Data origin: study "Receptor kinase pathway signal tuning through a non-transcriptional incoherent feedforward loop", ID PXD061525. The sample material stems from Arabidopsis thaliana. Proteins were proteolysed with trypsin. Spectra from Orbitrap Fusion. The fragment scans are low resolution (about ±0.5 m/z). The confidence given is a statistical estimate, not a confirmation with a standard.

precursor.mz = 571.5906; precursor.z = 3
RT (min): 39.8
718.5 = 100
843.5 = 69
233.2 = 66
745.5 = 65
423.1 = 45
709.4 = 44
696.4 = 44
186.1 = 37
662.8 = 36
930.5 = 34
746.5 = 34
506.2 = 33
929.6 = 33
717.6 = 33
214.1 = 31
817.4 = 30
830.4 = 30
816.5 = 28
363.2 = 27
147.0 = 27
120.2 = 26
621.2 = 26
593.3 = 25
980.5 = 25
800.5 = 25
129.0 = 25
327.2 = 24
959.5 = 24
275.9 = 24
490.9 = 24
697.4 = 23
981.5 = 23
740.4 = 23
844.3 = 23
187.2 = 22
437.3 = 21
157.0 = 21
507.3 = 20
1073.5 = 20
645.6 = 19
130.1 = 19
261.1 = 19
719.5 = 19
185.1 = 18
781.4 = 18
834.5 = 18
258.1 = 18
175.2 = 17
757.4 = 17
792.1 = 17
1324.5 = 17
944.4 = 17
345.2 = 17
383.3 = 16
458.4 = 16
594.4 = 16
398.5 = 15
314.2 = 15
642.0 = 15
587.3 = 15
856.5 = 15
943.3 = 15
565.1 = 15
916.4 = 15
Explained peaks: y1+ +K (147.0), y3+ +SE (363.2), y6+ +GFE (696.4), y7+ +F (843.5), y8+ +H (980.5), y8++ (490.9), y11+ +DND (1324.5), y11++ (662.8), y13++ +FQ (800.5), b2+ +LF (261.1), y1-H2O+ (129.0), y2-H2O+ (258.1), y3-H2O+ (345.2), y5-H2O+ (621.2), a2+ (233.2), F immonium (120.2), y6+ M+1 (697.4), y7+ M+1 (844.3)
Best candidate: LFQDNDHFGFESEK
Probability: 99%
Alternatives: none found
Modifications: none
Formula: C77H105N19O26
Bond coverage: 8 of 13